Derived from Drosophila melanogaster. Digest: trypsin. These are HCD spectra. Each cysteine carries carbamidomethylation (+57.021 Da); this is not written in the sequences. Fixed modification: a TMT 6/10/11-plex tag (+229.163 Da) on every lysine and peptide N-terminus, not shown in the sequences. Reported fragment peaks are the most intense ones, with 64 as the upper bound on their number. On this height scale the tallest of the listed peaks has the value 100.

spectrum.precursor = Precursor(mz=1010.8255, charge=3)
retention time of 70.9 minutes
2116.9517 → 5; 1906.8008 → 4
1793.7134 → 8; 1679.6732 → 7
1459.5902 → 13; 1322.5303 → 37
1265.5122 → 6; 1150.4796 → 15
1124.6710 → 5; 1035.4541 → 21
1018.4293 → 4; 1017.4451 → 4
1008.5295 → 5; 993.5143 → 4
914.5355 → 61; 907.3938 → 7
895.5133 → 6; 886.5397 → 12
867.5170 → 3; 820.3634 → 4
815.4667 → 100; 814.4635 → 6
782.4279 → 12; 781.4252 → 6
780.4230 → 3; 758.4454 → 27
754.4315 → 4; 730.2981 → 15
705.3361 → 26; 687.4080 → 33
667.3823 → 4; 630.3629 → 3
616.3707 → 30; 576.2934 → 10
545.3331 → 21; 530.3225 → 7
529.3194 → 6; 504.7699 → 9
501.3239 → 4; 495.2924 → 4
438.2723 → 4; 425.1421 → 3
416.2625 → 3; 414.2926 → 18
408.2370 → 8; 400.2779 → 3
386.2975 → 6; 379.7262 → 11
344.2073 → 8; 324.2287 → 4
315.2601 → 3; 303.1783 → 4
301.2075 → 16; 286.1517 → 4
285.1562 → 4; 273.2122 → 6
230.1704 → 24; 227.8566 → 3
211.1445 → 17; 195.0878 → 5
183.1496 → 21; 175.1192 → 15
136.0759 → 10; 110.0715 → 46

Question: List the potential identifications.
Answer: AIMAAAGVPIINGYHGDDQSDECLQR - 99%

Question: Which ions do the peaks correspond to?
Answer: 110.0715 imm. H; 136.0759 imm. Y; 175.1192 y1+; 183.1496 internal PI-CO; 195.0878 internal HG; 211.1445 internal PI; 230.1704 cleaved tag; 273.2122 a1+; 285.1562 internal ING; 286.1517 y2-NH3+; 301.2075 b1+; 303.1783 y2+; 324.2287 internal PII; 386.2975 a2+; 414.2926 b2+; 416.2625 y3+; 425.1421 internal HGDD; 438.2723 internal PIIN; 495.2924 internal PIING; 545.3331 b3+; 576.2934 y4+; 616.3707 b4+; 687.4080 b5+; 705.3361 y5+; 730.2981 y12++; 758.4454 b6+; 815.4667 b7+; 820.3634 y6+; 886.5397 a8+; 907.3938 y7+; 914.5355 b8+; 1017.4451 y8-H2O+; 1018.4293 y8-NH3+; 1035.4541 y8+; 1124.6710 b10+; 1150.4796 y9+; 1265.5122 y10+; 1322.5303 y11+; 1459.5902 y12+; 1679.6732 y14+; 1793.7134 y15+; 1906.8008 y16+; 2116.9517 y18+

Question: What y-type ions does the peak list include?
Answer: y1, y2, y3, y4, y5, y6, y7, y8, y9, y10, y11, y12, y14, y15, y16 and y18.

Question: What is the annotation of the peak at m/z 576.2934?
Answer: Assignment for m/z 576.2934: y4+, i.e. the last 4 residues (CLQR), charge 1+.